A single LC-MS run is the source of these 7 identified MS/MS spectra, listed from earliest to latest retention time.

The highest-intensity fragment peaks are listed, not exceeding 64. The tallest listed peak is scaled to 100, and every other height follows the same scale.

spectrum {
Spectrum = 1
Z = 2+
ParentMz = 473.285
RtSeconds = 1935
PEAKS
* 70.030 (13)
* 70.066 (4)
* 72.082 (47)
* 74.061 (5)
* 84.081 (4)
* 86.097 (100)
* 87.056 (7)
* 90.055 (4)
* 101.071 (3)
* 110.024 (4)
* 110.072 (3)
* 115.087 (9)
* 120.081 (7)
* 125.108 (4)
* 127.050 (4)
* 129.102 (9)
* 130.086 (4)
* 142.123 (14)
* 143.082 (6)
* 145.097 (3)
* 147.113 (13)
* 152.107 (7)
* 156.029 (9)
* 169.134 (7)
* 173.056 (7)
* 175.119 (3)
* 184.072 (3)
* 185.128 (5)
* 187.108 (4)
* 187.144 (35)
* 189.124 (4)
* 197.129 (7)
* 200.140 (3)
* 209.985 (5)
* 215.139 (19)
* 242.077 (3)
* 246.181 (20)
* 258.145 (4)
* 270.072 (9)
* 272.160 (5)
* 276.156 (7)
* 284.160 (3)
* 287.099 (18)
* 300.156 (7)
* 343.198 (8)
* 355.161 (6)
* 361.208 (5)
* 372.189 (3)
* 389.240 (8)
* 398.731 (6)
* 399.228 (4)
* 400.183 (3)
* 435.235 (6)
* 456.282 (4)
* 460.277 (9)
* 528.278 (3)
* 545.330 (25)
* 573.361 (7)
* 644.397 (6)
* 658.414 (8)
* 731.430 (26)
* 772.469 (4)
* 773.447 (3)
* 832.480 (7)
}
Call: LTSALALEK (confidence 99%)
Molecular formula: C42H76N10O14 | Backbone bonds with an ion: 8 of 8 | Neutral mass: 944.555 Da
Matched peaks:
- 147.113: y1
- 276.156: y2
- 389.240: y3
- 460.277: y4
- 573.361: y5
- 644.397: y6
- 731.430: y7
- 832.480: y8
- 215.139: b2
- 129.102: y1-18
- 130.086: y1-17
- 258.145: y2-18
- 197.129: b2-18
- 284.160: b3-18
- 187.144: a2
- 185.128: int(AL)
- 272.160: int(SAL)
- 343.198: int(SALA)
- 74.061: imm T
- 84.081: imm K-17
- 86.097: imm L/I

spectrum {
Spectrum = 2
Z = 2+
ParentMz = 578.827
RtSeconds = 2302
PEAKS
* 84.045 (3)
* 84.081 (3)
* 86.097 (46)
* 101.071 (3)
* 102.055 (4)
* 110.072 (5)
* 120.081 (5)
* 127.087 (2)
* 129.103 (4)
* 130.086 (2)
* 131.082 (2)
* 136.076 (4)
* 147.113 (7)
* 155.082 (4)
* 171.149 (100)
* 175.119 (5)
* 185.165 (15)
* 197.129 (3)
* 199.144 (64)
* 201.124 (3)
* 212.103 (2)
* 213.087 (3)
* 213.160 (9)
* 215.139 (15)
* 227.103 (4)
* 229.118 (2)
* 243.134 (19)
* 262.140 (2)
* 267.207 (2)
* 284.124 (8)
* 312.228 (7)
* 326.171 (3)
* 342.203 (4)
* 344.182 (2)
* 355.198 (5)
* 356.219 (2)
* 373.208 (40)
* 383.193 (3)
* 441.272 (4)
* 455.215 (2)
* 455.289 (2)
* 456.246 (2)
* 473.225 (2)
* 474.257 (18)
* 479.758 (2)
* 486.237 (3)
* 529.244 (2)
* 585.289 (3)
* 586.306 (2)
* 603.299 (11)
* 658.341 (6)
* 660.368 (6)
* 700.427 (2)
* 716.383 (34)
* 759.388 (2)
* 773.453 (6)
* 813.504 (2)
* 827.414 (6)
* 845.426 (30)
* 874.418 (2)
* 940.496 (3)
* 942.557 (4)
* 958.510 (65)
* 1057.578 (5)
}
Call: VVLELETPEK (confidence 99%)
Molecular formula: C52H89N11O18 | Backbone bonds with an ion: 8 of 9 | Neutral mass: 1155.639 Da
Matched peaks:
- 147.113: y1
- 373.208: y3
- 474.257: y4
- 603.299: y5
- 716.383: y6
- 845.426: y7
- 958.510: y8
- 479.758: y8^2
- 1057.578: y9
- 199.144: b2
- 312.228: b3
- 441.272: b4
- 129.103: y1-18
- 130.086: y1-17
- 355.198: y3-18
- 456.246: y4-18
- 585.289: y5-18
- 827.414: y7-18
- 940.496: y8-18
- 171.149: a2
- 185.165: int(VL-28)
- 213.160: int(VL)
- 215.139: int(LE-28)
- 227.103: int(PE)
- 243.134: int(LE)
- 326.171: int(LET-18)
- 342.203: int(VLE)
- 344.182: int(LET)
- 356.219: int(LEL)
- 455.289: int(VLEL)
- 473.225: int(ELET)
- 84.045: imm E-18
- 84.081: imm K-17
- 86.097: imm L/I
- 102.055: imm E

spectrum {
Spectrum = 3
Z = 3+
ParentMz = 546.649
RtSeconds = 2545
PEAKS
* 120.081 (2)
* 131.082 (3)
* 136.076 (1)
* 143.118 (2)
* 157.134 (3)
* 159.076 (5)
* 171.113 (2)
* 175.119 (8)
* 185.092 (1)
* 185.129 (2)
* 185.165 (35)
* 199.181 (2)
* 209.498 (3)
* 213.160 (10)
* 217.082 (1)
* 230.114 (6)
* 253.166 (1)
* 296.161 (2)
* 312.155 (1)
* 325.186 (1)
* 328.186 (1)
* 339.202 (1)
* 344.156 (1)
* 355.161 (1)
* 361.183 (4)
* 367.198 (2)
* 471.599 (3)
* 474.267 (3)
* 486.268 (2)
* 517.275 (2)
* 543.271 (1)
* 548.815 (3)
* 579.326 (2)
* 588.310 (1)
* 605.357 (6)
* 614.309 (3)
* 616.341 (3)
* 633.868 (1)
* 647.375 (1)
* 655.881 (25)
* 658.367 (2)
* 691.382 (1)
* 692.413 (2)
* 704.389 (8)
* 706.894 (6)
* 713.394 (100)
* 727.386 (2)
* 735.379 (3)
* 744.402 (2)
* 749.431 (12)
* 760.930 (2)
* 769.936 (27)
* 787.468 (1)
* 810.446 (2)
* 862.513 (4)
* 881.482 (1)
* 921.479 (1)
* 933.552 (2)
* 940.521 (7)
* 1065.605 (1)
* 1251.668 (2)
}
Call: VLDTLRPVQAALGER (confidence 99%)
Molecular formula: C71H124N22O22 | Backbone bonds with an ion: 11 of 14 | Neutral mass: 1636.925 Da
Matched peaks:
- 175.119: y1
- 361.183: y3
- 474.267: y4
- 616.341: y6
- 744.402: y7
- 940.521: y9
- 548.815: y10^2
- 605.357: y11^2
- 655.881: y12^2
- 713.394: y13^2
- 769.936: y14^2
- 213.160: b2
- 328.186: b3
- 344.156: y3-17
- 704.389: y13-18^2
- 760.930: y14-18^2
- 185.165: a2
- 143.118: int(LG-28)
- 157.134: int(AL-28)
- 171.113: int(LG)
- 185.129: int(AL)
- 217.082: int(DT)
- 325.186: int(PVQ)
- 486.268: int(DTLR)

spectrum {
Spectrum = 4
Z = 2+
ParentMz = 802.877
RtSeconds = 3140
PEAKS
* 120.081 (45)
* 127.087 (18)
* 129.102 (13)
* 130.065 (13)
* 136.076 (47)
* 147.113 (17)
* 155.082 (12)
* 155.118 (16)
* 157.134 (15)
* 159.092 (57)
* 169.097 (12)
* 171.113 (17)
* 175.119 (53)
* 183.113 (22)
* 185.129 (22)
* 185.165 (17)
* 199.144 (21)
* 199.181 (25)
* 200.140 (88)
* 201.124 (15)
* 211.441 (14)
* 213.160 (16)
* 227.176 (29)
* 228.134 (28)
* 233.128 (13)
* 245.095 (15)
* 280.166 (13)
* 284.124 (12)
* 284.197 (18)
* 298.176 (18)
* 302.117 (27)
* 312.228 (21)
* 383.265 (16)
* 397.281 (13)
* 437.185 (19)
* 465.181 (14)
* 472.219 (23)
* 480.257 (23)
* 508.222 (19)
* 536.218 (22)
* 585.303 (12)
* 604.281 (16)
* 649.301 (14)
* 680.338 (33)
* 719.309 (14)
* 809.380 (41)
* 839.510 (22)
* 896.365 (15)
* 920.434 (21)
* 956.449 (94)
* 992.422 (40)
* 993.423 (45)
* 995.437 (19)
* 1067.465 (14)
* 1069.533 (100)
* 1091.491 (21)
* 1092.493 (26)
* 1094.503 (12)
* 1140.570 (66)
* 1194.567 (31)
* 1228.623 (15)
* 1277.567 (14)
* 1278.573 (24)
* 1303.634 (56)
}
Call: GPM(+15.99)YALFEAEFGTR (confidence 99%)
Molecular formula: C73H105N17O22S | Backbone bonds with an ion: 9 of 13 | Neutral mass: 1603.739 Da
Matched peaks:
- 175.119: y1
- 480.257: y4
- 680.338: y6
- 809.380: y7
- 956.449: y8
- 1069.533: y9
- 1140.570: y10
- 1303.634: y11
- 155.082: b2
- 302.117: b3
- 465.181: b4
- 536.218: b5
- 649.301: b6
- 472.219: b5-64
- 585.303: b6-64
- 127.087: a2
- 437.185: a4
- 508.222: a5
- 120.081: imm F
- 136.076: imm Y

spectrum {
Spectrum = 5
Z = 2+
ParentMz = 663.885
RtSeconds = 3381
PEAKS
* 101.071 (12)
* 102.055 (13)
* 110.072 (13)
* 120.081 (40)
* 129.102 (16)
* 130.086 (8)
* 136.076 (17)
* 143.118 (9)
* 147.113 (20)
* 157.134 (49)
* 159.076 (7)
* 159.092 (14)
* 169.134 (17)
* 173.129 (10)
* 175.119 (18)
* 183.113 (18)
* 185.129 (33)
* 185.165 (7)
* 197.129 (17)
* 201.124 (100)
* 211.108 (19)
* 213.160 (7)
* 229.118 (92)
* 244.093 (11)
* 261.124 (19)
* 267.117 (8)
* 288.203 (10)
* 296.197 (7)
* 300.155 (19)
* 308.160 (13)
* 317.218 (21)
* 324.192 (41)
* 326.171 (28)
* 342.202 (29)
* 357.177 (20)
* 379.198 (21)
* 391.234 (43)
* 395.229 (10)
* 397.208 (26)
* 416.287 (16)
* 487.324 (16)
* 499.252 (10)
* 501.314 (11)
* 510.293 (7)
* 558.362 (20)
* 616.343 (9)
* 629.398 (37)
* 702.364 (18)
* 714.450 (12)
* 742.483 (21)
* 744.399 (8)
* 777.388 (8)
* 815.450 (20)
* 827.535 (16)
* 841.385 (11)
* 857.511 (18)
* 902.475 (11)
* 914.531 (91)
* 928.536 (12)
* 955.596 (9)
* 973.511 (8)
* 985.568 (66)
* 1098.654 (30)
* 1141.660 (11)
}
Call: EVLAGDIAAAVGLK (confidence 99%)
Molecular formula: C59H103N15O19 | Backbone bonds with an ion: 11 of 13 | Neutral mass: 1325.755 Da
Matched peaks:
- 147.113: y1
- 317.218: y3
- 416.287: y4
- 487.324: y5
- 558.362: y6
- 629.398: y7
- 742.483: y8
- 857.511: y9
- 914.531: y10
- 985.568: y11
- 1098.654: y12
- 229.118: b2
- 342.202: b3
- 129.102: y1-18
- 130.086: y1-17
- 211.108: b2-18
- 324.192: b3-18
- 395.229: b4-18
- 102.055: a1
- 201.124: a2
- 157.134: int(LA-28)
- 185.129: int(LA)
- 185.165: int(VL-28)
- 213.160: int(VL)
- 244.093: int(AGD)
- 300.155: int(DIA)
- 357.177: int(LAGD)

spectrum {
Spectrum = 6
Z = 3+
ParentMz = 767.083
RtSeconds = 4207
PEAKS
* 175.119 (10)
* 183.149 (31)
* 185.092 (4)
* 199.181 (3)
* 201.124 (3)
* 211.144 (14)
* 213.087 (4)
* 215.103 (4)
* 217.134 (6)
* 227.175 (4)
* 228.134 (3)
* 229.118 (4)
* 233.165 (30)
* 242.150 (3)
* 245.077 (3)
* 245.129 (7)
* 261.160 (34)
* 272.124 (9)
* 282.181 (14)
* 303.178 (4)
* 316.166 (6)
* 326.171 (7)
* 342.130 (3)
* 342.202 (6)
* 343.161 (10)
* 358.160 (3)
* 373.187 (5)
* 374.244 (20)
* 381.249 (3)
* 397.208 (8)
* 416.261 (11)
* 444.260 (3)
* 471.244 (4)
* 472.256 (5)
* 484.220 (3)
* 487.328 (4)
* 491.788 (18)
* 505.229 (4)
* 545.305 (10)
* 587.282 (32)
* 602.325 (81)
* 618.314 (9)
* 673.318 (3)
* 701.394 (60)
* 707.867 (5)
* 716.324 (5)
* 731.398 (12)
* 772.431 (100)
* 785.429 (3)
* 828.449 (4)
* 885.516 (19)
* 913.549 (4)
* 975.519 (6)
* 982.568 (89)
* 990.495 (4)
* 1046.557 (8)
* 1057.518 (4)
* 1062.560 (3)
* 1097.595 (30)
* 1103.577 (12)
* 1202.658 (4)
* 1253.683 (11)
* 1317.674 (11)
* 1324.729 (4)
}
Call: FILLDEPFAGVDPIAVGEIQR (confidence 99%)
Molecular formula: C107H167N25O31 | Backbone bonds with an ion: 18 of 20 | Neutral mass: 2298.227 Da
Matched peaks:
- 175.119: y1
- 303.178: y2
- 416.261: y3
- 545.305: y4
- 602.325: y5
- 701.394: y6
- 772.431: y7
- 885.516: y8
- 982.568: y9
- 491.788: y9^2
- 1097.595: y10
- 1253.683: y12
- 1324.729: y13
- 261.160: b2
- 374.244: b3
- 487.328: b4
- 731.398: b6
- 828.449: b7
- 975.519: b8
- 1046.557: b9
- 1103.577: b10
- 1317.674: b12
- 233.165: a2
- 183.149: int(PI-28)
- 185.092: int(DP-28)
- 199.181: int(IL-28)
- 201.124: int(LD-28)
- 211.144: int(PI)
- 213.087: int(DP)
- 215.103: int(VD)
- 217.134: int(PF-28)
- 227.175: int(IL)
- 228.134: int(AGV)
- 229.118: int(LD)
- 242.150: int(IQ)
- 245.077: int(DE)
- 245.129: int(PF)
- 272.124: int(GVD)
- 282.181: int(PIA)
- 316.166: int(PFA)
- 326.171: int(DPI)
- 342.130: int(DEP)
- 342.202: int(LLD)
- 343.161: int(AGVD)
- 358.160: int(LDE)
- 373.187: int(PFAG)
- 381.249: int(PIAV)
- 397.208: int(DPIA)
- 471.244: int(LLDE)
- 472.256: int(PFAGV)
- 587.282: int(PFAGVD)

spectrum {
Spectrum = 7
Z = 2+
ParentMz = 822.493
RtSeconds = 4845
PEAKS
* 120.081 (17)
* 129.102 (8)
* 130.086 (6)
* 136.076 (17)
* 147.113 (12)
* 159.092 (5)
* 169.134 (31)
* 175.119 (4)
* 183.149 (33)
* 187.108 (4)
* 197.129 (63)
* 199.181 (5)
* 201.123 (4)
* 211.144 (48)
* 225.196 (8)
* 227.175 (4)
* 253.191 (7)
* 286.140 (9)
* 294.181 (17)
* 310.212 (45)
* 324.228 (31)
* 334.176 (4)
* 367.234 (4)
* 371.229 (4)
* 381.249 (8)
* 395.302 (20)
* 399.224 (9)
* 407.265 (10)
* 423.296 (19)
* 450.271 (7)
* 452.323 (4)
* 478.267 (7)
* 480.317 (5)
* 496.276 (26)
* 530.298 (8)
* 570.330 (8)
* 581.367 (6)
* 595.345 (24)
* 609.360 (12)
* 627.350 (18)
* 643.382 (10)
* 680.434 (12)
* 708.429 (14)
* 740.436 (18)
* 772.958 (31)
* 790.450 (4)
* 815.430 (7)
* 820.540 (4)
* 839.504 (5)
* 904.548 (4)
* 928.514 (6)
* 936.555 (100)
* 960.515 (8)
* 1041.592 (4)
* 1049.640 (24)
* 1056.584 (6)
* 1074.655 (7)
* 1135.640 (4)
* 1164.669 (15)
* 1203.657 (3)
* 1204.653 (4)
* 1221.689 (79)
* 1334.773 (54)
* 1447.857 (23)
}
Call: VPLLGDIPVLGYLFK (confidence 99%)
Molecular formula: C82H130N16O19 | Backbone bonds with an ion: 14 of 14 | Neutral mass: 1642.971 Da
Matched peaks:
- 147.113: y1
- 294.181: y2
- 407.265: y3
- 570.330: y4
- 627.350: y5
- 740.436: y6
- 839.504: y7
- 936.555: y8
- 1049.640: y9
- 1164.669: y10
- 1221.689: y11
- 1334.773: y12
- 1447.857: y13
- 772.958: y14^2
- 197.129: b2
- 310.212: b3
- 423.296: b4
- 480.317: b5
- 595.345: b6
- 708.429: b7
- 904.548: b9
- 1074.655: b11
- 129.102: y1-18
- 130.086: y1-17
- 1204.653: y11-17
- 169.134: a2
- 395.302: a4
- 452.323: a5
- 680.434: a7
- 183.149: int(PL-28)
- 199.181: int(LL-28)
- 211.144: int(PL)
- 227.175: int(LL)
- 286.140: int(LGD)
- 324.228: int(PLL)
- 334.176: int(LGY)
- 367.234: int(PVLG)
- 381.249: int(PLLG)
- 399.224: int(LLGD)
- 496.276: int(PLLGD)
- 530.298: int(PVLGY)
- 609.360: int(PLLGDI)
- 643.382: int(PVLGYL)
- 120.081: imm F
- 136.076: imm Y

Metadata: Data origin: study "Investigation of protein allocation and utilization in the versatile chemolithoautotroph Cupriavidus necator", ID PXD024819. This sample is of Cupriavidus necator H16 origin. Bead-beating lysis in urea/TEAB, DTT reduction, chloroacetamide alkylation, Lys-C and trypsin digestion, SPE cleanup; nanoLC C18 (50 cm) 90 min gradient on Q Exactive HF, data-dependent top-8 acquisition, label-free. Conditions of this sample: strain: H16 (DSM 428); genome: GCA_000009285.2; material: whole cells; setting: chemostat steady state; medium: minimal medium, ammonium limitation (fructose carbon source); dilution rate: 0.25 per hour. Enzyme used for proteolysis: trypsin. Fragmentation by HCD; spectra measured on Q Exactive HF.